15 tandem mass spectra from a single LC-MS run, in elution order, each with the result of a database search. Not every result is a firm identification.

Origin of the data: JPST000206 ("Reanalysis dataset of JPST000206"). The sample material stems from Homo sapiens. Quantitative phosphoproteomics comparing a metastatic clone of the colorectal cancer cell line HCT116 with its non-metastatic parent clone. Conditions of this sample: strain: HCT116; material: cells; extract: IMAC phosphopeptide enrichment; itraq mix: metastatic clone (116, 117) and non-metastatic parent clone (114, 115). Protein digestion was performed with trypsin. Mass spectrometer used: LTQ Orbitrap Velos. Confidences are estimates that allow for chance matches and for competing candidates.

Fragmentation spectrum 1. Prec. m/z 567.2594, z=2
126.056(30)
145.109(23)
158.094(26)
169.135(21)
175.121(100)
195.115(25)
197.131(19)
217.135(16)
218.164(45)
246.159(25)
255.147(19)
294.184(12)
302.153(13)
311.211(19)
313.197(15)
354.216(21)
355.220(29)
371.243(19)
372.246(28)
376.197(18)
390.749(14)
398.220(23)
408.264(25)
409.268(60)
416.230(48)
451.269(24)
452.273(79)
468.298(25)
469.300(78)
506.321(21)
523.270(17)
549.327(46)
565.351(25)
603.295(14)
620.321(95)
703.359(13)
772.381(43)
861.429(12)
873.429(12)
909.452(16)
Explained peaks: {"145.109": "cleaved tag", "158.094": "y1-NH3", "175.121": "y1", "218.164": "a1", "246.159": "b1", "302.153": "int PFG", "376.197": "y4", "416.230": "b3-H3PO4", "523.270": "y5", "603.295": "y6-NH3", "620.321": "y6", "703.359": "y7-H3PO4", "861.429": "b8-H3PO4"}
Candidate: [iTRAQ4plex]-TST[Phospho]PFGSGR
Confidence: 0.98
Molecular formula: C42[13C]3H73N13[15N]O18P; Theoretical neutral mass: 1132.5036 Da; Observed mass: 1132.504 Da

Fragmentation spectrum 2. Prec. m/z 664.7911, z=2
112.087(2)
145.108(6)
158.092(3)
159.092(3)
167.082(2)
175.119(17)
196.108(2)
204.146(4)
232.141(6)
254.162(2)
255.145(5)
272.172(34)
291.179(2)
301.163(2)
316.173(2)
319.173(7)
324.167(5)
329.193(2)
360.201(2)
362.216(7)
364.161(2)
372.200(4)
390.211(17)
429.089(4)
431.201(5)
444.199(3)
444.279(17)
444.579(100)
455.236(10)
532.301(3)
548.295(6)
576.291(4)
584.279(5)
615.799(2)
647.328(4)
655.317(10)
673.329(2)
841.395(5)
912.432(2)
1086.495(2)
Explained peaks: {"112.087": "immonium R-NH3", "145.108": "cleaved tag", "158.092": "y1-NH3", "159.092": "immonium W", "175.119": "y1", "204.146": "a1", "232.141": "b1", "254.162": "y2-H2O", "255.145": "y2-NH3", "272.172": "y2", "291.179": "a2", "301.163": "b2-H2O", "319.173": "b2", "362.216": "a3", "372.200": "b3-H2O", "390.211": "b3", "455.236": "y5-H3PO4", "548.295": "a4", "576.291": "b4", "584.279": "y6-H3PO4", "615.799": "parent-H3PO4++", "647.328": "b5", "655.317": "y7-H3PO4", "841.395": "y8-H3PO4", "912.432": "y9-H3PO4"}
Candidate: [iTRAQ4plex]-SSAWAEGGS[Phospho]PR
Confidence: 0.99
Molecular formula: C50[13C]3H82N16[15N]O21P; Theoretical neutral mass: 1327.5680 Da; Observed mass: 1327.568 Da

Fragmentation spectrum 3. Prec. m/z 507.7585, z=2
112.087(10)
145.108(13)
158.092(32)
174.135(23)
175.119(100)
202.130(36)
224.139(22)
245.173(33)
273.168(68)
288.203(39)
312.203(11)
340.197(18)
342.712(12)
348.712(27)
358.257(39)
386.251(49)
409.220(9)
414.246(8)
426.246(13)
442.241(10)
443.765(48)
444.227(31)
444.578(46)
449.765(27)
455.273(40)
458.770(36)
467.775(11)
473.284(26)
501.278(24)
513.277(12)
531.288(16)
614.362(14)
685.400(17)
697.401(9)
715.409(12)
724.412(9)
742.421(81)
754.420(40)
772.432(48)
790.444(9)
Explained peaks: {"112.087": "immonium R-NH3", "145.108": "cleaved tag", "158.092": "y1-NH3", "174.135": "a1", "175.119": "y1", "202.130": "b1", "245.173": "a2", "273.168": "b2", "288.203": "y2", "358.257": "a3", "386.251": "b3", "455.273": "b4-H2O", "458.770": "parent-H3PO4++", "473.284": "b4", "531.288": "y5-H3PO4", "715.409": "y7-H3PO4", "742.421": "b7-H3PO4"}
Candidate: [iTRAQ4plex]-GALSSS[Phospho]LR
Confidence: 0.85
Other candidates: [iTRAQ4plex]-GALSS[Phospho]SLR - 0.05; [iTRAQ4plex]-GALS[Phospho]SSLR - 0.05
Same sequence; the site is what is uncertain.
Molecular formula: C36[13C]3H72N12[15N]O16P; Theoretical neutral mass: 1013.5029 Da; Observed mass: 1013.502 Da

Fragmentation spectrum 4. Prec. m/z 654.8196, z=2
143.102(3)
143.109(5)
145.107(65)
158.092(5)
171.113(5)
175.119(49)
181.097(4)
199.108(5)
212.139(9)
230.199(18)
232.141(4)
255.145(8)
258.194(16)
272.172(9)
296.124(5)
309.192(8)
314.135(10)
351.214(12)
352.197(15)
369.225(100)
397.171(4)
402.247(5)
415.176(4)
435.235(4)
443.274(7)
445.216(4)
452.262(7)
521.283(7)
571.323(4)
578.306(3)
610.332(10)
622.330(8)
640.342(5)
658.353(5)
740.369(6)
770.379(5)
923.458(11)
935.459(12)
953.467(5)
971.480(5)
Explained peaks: {"145.107": "cleaved tag", "158.092": "y1-NH3", "171.113": "int PT-CO", "175.119": "y1", "181.097": "int PT-H2O", "199.108": "int PT", "230.199": "a1", "255.145": "y2-NH3", "258.194": "b1", "272.172": "y2", "296.124": "int PTD-H2O", "314.135": "int PTD", "351.214": "y3-H2O", "352.197": "y3-NH3", "369.225": "y3", "415.176": "int PTDT", "452.262": "y4-H3PO4", "571.323": "b4", "640.342": "y6-H3PO4", "953.467": "y9-H3PO4"}
Candidate: [iTRAQ4plex]-IPTDTST[Phospho]PPR
Confidence: 0.85
Molecular formula: C50[13C]3H90N14[15N]O21P; Theoretical neutral mass: 1307.6244 Da; Observed mass: 1307.625 Da

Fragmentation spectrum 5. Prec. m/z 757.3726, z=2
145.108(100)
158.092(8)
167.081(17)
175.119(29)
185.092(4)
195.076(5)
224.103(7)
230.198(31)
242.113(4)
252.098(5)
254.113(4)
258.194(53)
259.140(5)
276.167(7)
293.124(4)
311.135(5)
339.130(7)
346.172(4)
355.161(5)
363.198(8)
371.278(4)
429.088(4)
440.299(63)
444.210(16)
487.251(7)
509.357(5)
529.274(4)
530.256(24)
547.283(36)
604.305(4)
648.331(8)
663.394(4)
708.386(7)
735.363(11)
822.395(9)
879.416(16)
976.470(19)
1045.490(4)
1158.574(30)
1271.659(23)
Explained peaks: {"145.108": "cleaved tag", "158.092": "y1-NH3", "167.081": "int PS-H2O", "175.119": "y1", "185.092": "int PS", "224.103": "int PGS-H2O", "230.198": "a1", "242.113": "int PGS", "258.194": "b1", "259.140": "y2-NH3", "276.167": "y2", "346.172": "y3-NH3", "363.198": "y3", "371.278": "b2", "440.299": "b3-H3PO4", "529.274": "y5-H2O", "530.256": "y5-NH3", "547.283": "y5", "648.331": "y6", "708.386": "parent-H3PO4++", "735.363": "y7", "822.395": "y8", "879.416": "y9", "976.470": "y10", "1045.490": "y11-H3PO4", "1158.574": "y12-H3PO4"}
Candidate: [iTRAQ4plex]-IIS[Phospho]PGSSTPSSTR
Confidence: 0.99
Molecular formula: C57[13C]3H105N17[15N]O25P; Theoretical neutral mass: 1512.7307 Da; Observed mass: 1512.731 Da

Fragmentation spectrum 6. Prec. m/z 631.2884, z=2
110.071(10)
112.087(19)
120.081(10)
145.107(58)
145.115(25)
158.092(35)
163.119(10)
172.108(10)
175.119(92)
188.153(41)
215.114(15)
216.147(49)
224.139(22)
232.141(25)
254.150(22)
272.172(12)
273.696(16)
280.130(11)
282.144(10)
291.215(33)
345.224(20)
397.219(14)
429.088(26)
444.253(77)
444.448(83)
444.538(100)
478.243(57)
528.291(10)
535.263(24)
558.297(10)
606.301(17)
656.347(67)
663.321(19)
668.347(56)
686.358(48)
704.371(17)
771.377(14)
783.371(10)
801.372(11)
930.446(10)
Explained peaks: {"112.087": "immonium R-NH3", "120.081": "immonium F", "145.107": "cleaved tag", "158.092": "y1-NH3", "175.119": "y1", "188.153": "a1", "215.114": "y2-NH3", "216.147": "b1", "232.141": "y2", "345.224": "y3", "478.243": "b3", "535.263": "b4", "558.297": "y6-H3PO4", "606.301": "b5", "663.321": "b6", "686.358": "y8-H3PO4"}
Candidate: [iTRAQ4plex]-AFDGAGSS[Phospho]LGR
Confidence: 0.75
Other candidates: [iTRAQ4plex]-AFDGAGS[Phospho]SLGR - 0.25
Same sequence; the site is what is uncertain.
Observed mass: 1260.562 Da

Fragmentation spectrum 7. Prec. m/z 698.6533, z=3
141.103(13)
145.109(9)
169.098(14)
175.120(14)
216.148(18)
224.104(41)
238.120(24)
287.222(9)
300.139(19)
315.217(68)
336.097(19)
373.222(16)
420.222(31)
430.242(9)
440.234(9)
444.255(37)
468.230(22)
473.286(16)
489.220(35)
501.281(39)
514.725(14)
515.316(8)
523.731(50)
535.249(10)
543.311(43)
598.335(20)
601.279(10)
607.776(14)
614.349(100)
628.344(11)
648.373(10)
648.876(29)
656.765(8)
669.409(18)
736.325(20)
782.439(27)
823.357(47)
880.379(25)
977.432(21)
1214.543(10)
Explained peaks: {"141.103": "int AP-CO", "145.109": "cleaved tag", "169.098": "int AP", "175.120": "y1", "216.148": "b1", "287.222": "a2", "300.139": "int PMA", "315.217": "b2", "336.097": "int PAS[Phospho]", "420.222": "y4", "468.230": "int PMAPA", "489.220": "y10++", "515.316": "a4", "523.731": "y11-H3PO4++", "535.249": "y5", "543.311": "b4", "607.776": "y13-H3PO4++", "614.349": "b5", "656.765": "y13++", "736.325": "y7", "782.439": "b7", "823.357": "y8", "880.379": "y9", "977.432": "y10"}
Candidate: [iTRAQ4plex]-AVPMAPAPAS[Phospho]PGSSNDSSAR
Confidence: 0.99
Molecular formula: C80[13C]3H137N25[15N]O33PS; Theoretical neutral mass: 2092.9371 Da; Observed mass: 2092.938 Da

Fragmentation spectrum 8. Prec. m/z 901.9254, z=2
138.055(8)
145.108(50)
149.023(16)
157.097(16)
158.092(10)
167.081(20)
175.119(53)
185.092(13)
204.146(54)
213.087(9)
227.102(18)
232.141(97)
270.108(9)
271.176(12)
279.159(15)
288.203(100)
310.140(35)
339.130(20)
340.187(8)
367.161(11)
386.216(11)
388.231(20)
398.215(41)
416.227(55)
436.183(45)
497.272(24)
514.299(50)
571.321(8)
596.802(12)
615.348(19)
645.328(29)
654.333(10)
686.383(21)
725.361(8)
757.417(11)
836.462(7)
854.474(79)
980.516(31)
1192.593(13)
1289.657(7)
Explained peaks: {"145.108": "cleaved tag", "157.097": "int PS-CO", "158.092": "y1-NH3", "167.081": "int PS-H2O", "175.119": "y1", "185.092": "int PS", "204.146": "a1", "213.087": "int PD", "227.102": "int PE", "232.141": "b1", "270.108": "int PDG", "271.176": "y2-NH3", "288.203": "y2", "310.140": "int PPD", "340.187": "int PEI", "367.161": "int PPDG", "388.231": "a3", "398.215": "b3-H2O", "416.227": "b3", "497.272": "y4-NH3", "514.299": "y4", "596.802": "y12-H3PO4++", "615.348": "y5", "645.328": "y13-H3PO4++", "686.383": "y6", "725.361": "b6", "757.417": "y7", "836.462": "y8-H2O", "854.474": "y8", "980.516": "y10-H3PO4", "1192.593": "y12-H3PO4", "1289.657": "y13-H3PO4"}
Candidate: [iTRAQ4plex]-SPSPPDGS[Phospho]PAATPEIR
Confidence: 0.99
Molecular formula: C71[13C]3H120N20[15N]O29P; Theoretical neutral mass: 1801.8369 Da; Observed mass: 1801.836 Da

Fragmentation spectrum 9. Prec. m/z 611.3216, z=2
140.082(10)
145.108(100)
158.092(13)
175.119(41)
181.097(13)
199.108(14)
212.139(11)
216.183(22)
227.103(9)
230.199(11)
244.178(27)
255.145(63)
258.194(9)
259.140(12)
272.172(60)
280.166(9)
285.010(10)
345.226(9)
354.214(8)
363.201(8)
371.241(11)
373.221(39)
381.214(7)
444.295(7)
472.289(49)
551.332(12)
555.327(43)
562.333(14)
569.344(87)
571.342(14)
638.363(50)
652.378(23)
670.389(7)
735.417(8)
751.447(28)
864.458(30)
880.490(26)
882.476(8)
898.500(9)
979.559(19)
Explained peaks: {"145.108": "cleaved tag", "158.092": "y1-NH3", "175.119": "y1", "181.097": "int PT-H2O", "199.108": "int PT", "216.183": "a1", "244.178": "b1", "255.145": "y2-NH3", "272.172": "y2", "345.226": "a2", "354.214": "y3-NH3", "371.241": "y3", "373.221": "b2", "444.295": "a3", "472.289": "b3", "551.332": "y5-H2O", "555.327": "b4-H3PO4", "562.333": "parent-H3PO4++", "569.344": "y5", "652.378": "b5-H3PO4", "751.447": "y7-H3PO4", "880.490": "y8-H3PO4"}
Candidate: [iTRAQ4plex]-VEVT[Phospho]PTVPR
Confidence: 0.90
Other candidates: [iTRAQ4plex]-VEVTPT[Phospho]VPR - 0.05
Same sequence; the site is what is uncertain.
Molecular formula: C48[13C]3H89N13[15N]O18P; Theoretical neutral mass: 1220.6288 Da; Observed mass: 1220.629 Da

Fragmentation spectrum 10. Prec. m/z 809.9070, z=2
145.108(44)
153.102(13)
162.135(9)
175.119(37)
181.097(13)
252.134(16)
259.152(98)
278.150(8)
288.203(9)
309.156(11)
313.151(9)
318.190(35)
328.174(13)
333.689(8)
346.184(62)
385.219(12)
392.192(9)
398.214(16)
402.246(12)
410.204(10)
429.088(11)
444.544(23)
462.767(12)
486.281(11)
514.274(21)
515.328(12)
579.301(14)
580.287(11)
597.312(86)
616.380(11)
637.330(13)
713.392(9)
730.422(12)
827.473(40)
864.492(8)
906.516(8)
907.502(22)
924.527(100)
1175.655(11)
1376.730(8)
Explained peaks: {"145.108": "cleaved tag", "175.119": "y1", "259.152": "b1", "288.203": "y2", "309.156": "int PPN", "313.151": "int PNT", "318.190": "a2", "328.174": "b2-H2O", "346.184": "b2", "385.219": "y3-NH3", "402.246": "y3", "410.204": "int PPNT", "462.767": "y8++", "486.281": "a4", "514.274": "b4", "515.328": "y4", "597.312": "b5-H3PO4", "616.380": "y5", "637.330": "int PPNTLN", "713.392": "y6-NH3", "730.422": "y6", "827.473": "y7", "906.516": "y8-H2O", "907.502": "y8-NH3", "924.527": "y8", "1175.655": "y11-H3PO4"}
Candidate: [iTRAQ4plex]-NSPAT[Phospho]PPNTLNLR
Confidence: 0.99
Molecular formula: C63[13C]3H112N20[15N]O24P; Theoretical neutral mass: 1617.7998 Da; Observed mass: 1617.799 Da

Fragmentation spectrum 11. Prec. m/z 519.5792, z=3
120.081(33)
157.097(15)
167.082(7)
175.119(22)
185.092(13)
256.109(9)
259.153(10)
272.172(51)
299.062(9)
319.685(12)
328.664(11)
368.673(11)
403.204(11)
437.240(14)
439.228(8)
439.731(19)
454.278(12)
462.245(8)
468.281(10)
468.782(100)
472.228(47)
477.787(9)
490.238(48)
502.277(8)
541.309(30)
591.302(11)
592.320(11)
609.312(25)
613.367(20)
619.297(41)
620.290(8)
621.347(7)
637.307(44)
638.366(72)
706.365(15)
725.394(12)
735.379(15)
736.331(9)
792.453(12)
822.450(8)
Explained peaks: {"120.081": "immonium F", "157.097": "int PS-CO", "167.082": "int PS-H2O", "175.119": "y1", "185.092": "int PS", "259.153": "b1", "272.172": "y2", "319.685": "y6-H3PO4++", "368.673": "y6++", "403.204": "b3", "454.278": "y4-H3PO4", "462.245": "a4", "472.228": "b4-H2O", "490.238": "b4", "541.309": "y5-H3PO4", "609.312": "a5", "619.297": "b5-H2O", "620.290": "b5-H2O isotope", "637.307": "b5", "638.366": "y6-H3PO4", "725.394": "y7-H3PO4", "822.450": "y8-H3PO4"}
Candidate: [iTRAQ4plex]-NSGSFPSPSIS[Phospho]PR
Confidence: 0.98
Molecular formula: C61[13C]3H102N18[15N]O24P; Theoretical neutral mass: 1555.7154 Da; Observed mass: 1555.716 Da

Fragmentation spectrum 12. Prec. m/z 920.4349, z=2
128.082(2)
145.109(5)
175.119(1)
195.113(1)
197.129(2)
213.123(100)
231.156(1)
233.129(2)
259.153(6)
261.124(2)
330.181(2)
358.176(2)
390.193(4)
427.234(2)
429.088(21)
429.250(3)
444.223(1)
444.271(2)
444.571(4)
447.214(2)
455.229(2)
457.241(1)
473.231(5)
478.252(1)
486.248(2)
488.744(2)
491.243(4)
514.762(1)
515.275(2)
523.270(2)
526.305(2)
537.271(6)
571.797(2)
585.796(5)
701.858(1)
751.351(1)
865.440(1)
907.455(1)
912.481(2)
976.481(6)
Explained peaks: {"145.109": "cleaved tag", "195.113": "y2-H2O", "197.129": "int VP", "213.123": "y2", "231.156": "a1", "233.129": "int PY-CO", "259.153": "b1", "261.124": "int PY", "358.176": "int PPY", "390.193": "b2", "455.229": "int PPPY", "457.241": "y4-H2O", "473.231": "b3-H2O", "488.744": "b7-H3PO4++", "491.243": "b3", "537.271": "b8-H3PO4++", "585.796": "b9-H3PO4++", "751.351": "b5", "907.455": "b6", "976.481": "b7-H3PO4"}
Candidate: [iTRAQ4plex]-NMTPYRS[Phospho]PPPYVPP
Confidence: 0.99
Molecular formula: C79[13C]3H123N19[15N]O24PS; Theoretical neutral mass: 1838.8548 Da; Observed mass: 1838.855 Da

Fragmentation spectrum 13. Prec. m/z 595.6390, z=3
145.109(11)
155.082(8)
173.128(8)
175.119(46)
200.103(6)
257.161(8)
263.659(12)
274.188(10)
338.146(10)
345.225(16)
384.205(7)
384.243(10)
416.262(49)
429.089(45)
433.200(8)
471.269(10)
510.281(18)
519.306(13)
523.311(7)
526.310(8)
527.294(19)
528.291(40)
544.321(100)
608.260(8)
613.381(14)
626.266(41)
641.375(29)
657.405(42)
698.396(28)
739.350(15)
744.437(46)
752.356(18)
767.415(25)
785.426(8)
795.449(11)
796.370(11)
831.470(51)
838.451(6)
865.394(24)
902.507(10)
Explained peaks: {"145.109": "cleaved tag", "175.119": "y1", "200.103": "int QA", "257.161": "y2-NH3", "274.188": "y2", "345.225": "y3", "416.262": "y4", "471.269": "b4-H3PO4", "527.294": "y5-NH3", "528.291": "b5-H3PO4", "544.321": "y5", "608.260": "b5-H2O", "626.266": "b5", "641.375": "b6-H3PO4", "657.405": "y6", "698.396": "b7-H3PO4", "739.350": "b6", "744.437": "y7", "785.426": "b8-H3PO4", "796.370": "b7", "831.470": "y8", "865.394": "b8-H2O", "902.507": "y9"}
Candidate: [iTRAQ4plex]-LGS[Phospho]SGLGSASSIQAAVR
Confidence: 0.90
Other candidates: [iTRAQ4plex]-LGSS[Phospho]GLGSASSIQAAVR - 0.10
Same sequence; the site is what is uncertain.
Molecular formula: C68[13C]3H126N22[15N]O28P; Theoretical neutral mass: 1783.8951 Da; Observed mass: 1783.895 Da

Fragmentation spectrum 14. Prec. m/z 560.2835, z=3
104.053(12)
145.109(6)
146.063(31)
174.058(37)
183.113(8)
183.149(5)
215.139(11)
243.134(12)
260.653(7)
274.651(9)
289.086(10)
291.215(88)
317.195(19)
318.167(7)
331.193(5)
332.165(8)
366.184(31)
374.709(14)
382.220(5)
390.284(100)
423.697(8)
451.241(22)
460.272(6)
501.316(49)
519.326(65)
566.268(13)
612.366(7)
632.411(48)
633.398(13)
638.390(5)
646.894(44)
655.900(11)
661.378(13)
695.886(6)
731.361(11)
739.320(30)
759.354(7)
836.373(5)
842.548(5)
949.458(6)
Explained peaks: {"104.053": "immonium M", "145.109": "cleaved tag", "146.063": "a1", "174.058": "b1", "215.139": "int LE-CO", "243.134": "int LE", "289.086": "b2", "291.215": "y1", "382.220": "int PQR", "390.284": "y2", "501.316": "y3-H2O", "519.326": "y3", "632.411": "y4", "646.894": "y10-H3PO4++", "695.886": "y10++", "739.320": "b6-H3PO4", "759.354": "int PQRS[Phospho]PL", "836.373": "b7-H3PO4", "842.548": "y6", "949.458": "b8-H3PO4"}
Candidate: [Acetyl]-MDPQRS[Phospho]PLLEVK[iTRAQ4plex]
Confidence: 0.99
Molecular formula: C67[13C]3H120N18[15N]O24PS; Theoretical neutral mass: 1677.8283 Da; Observed mass: 1677.829 Da

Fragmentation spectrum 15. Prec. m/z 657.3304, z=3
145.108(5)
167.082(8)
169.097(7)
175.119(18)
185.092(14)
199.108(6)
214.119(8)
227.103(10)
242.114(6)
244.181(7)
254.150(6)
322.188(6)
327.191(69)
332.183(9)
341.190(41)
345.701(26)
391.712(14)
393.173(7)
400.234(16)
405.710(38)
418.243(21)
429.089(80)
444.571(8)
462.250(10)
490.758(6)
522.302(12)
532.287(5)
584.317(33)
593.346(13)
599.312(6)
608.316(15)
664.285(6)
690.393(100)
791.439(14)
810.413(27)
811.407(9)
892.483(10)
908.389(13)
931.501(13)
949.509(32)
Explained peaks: {"145.108": "cleaved tag", "167.082": "int SP-H2O", "169.097": "int PA", "175.119": "y1", "185.092": "int SP", "199.108": "int TP", "227.103": "int PE", "244.181": "b1", "322.188": "y2", "345.701": "y6++", "400.234": "b3-H2O", "418.243": "b3", "522.302": "y4", "584.317": "b5-H3PO4", "593.346": "y5", "599.312": "int PELGTT", "664.285": "b5-H2O", "690.393": "y6", "791.439": "y7", "810.413": "b7-H3PO4", "811.407": "b7-H3PO4 isotope", "892.483": "y8", "908.389": "b7", "931.501": "y9-H2O", "949.509": "y9"}
Candidate: [iTRAQ4plex]-VSSPS[Phospho]PELGTTPASIFR
Confidence: 0.65
Other candidates: [iTRAQ4plex]-VSS[Phospho]PSPELGTTPASIFR - 0.25; [iTRAQ4plex]-VS[Phospho]SPSPELGTTPASIFR - 0.05
Same sequence; the site is what is uncertain.
Observed mass: 1968.969 Da